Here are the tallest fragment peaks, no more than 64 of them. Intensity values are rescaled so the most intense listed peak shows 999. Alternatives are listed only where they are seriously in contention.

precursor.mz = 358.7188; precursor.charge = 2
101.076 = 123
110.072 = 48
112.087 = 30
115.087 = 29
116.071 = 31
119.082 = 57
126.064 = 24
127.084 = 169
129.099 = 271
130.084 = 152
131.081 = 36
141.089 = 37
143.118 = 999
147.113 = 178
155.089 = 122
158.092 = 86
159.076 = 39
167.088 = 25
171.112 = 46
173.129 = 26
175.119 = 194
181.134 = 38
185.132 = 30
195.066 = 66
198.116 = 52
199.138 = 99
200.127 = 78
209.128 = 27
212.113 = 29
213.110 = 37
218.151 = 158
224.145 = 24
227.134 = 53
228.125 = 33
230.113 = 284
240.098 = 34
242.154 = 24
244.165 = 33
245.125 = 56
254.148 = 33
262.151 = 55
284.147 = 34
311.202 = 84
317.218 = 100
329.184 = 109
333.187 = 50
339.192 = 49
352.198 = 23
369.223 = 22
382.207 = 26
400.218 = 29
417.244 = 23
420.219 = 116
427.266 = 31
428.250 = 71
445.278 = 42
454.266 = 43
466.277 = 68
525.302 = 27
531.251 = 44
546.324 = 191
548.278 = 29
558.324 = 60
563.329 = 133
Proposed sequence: TGIQGLK
Chance of being right: 0.60
Peak labels:
101.076 = 123 (?)
110.072 = 48 (?)
112.087 = 30 (?)
115.087 = 29 (?)
116.071 = 31 (?)
119.082 = 57 (?)
126.064 = 24 (?)
127.084 = 169 (?)
129.099 = 271 (?)
130.084 = 152 (y1-NH3+)
131.081 = 36 (a2+)
141.089 = 37 (?)
143.118 = 999 (?)
147.113 = 178 (y1+)
155.089 = 122 (?)
158.092 = 86 (?)
159.076 = 39 (b2+)
167.088 = 25 (?)
171.112 = 46 (?)
173.129 = 26 (?)
175.119 = 194 (?)
181.134 = 38 (?)
185.132 = 30 (?)
195.066 = 66 (?)
198.116 = 52 (?)
199.138 = 99 (?)
200.127 = 78 (?)
209.128 = 27 (?)
212.113 = 29 (?)
213.110 = 37 (?)
218.151 = 158 (?)
224.145 = 24 (?)
227.134 = 53 (?)
228.125 = 33 (?)
230.113 = 284 (?)
240.098 = 34 (?)
242.154 = 24 (?)
244.165 = 33 (a3+)
245.125 = 56 (?)
254.148 = 33 (b3-H2O+)
262.151 = 55 (?)
284.147 = 34 (?)
311.202 = 84 (?)
317.218 = 100 (y3+)
329.184 = 109 (?)
333.187 = 50 (?)
339.192 = 49 (?)
352.198 = 23 (?)
369.223 = 22 (?)
382.207 = 26 (b4-H2O+)
400.218 = 29 (b4+)
417.244 = 23 (?)
420.219 = 116 (?)
427.266 = 31 (y4-H2O+)
428.250 = 71 (y4-NH3+)
445.278 = 42 (y4+)
454.266 = 43 (?)
466.277 = 68 (?)
525.302 = 27 (?)
531.251 = 44 (?)
546.324 = 191 (?)
548.278 = 29 (?)
558.324 = 60 (?)
563.329 = 133 (?)

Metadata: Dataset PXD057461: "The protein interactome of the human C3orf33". In terms of species, the sample is from Homo sapiens. Experimental condition: strain: U2OS; material: cells; genotype: stable expression of 3xFlag-tagged C3orf33; treatment: anti-Flag affinity purification; medium: DMEM high glucose with 10% FBS; extract: anti-Flag bead eluate (3xFlag peptide competition). Digest: trypsin. Spectrometer: Q Exactive.